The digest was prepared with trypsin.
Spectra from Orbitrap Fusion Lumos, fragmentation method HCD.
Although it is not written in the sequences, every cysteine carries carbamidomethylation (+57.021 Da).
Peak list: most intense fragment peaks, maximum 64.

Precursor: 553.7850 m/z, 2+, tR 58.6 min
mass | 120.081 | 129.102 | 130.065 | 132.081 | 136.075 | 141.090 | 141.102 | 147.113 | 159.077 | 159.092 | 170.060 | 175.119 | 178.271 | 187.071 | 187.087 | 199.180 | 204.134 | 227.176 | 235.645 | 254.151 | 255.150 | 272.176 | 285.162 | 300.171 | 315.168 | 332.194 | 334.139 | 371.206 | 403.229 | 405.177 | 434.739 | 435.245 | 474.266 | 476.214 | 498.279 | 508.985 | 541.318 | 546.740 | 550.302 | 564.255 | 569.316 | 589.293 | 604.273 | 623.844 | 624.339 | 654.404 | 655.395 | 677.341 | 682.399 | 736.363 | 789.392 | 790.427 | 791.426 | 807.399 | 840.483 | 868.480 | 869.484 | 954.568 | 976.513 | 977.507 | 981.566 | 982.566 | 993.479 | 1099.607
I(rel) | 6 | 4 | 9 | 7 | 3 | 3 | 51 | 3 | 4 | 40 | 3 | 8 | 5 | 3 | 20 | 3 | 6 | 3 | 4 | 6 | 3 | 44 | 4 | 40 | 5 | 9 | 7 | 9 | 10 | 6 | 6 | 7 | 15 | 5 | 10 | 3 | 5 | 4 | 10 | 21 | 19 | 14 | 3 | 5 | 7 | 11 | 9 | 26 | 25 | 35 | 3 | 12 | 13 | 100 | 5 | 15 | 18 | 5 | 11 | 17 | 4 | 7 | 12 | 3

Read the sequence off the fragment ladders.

For precursor m/z 553.7850 and charge 2+: neutral mass 1105.555 Da.

y series, read from the C-terminus, starting from water plus a proton (19.018):
y1 147.113: +128.095 = K
y2 204.134: +57.021 = G
y3 332.194: +128.060 = Q
y4 403.229: +71.035 = A
y5 474.266: +71.037 = A
y6 589.293: +115.027 = D
y7 736.363: +147.070 = F
y8 807.399: +71.036 = A
y9 993.479: +186.080 = W
Spacing between the final y ion and MH+: 113.08 = L/I

The b ladder begins at 1.007 (a proton) and is read from the N-terminus:
b2 300.171: +299.164 = a gap (could be L/I + W, in either order)
b3 371.206: +71.035 = A

The matching peptide is LWAFDAAQGK; 1105.556 Da is its calculated mass. The steps do not tell L from I, so the letters chosen there are not shown by the ladders.

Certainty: 99%
Ion assignments: 147.113 [y1], 204.134 [y2], 332.194 [y3], 403.229 [y4], 474.266 [y5], 589.293 [y6], 736.363 [y7], 807.399 [y8], 993.479 [y9], 300.171 [b2], 371.206 [b3], 129.102 [y1-H2O], 315.168 [y3-NH3], 789.392 [y8-H2O], 272.176 [a2], 159.077 [DA-CO internal], 187.071 [DA internal], 334.139 [AFD internal], 405.177 [AFDA internal], 120.081 [Imm-F], 159.092 [Imm-W]
Another precursor seems to contribute: RVNQAIWLLCTGAR/3 at m/z 553.30, with 175.119 [y1], 498.279 [b4], 564.255 [y5], 569.316 [b5], 677.341 [y6], 682.399 [b6], 790.427 [y7], 868.480 [b7], 981.566 [b8]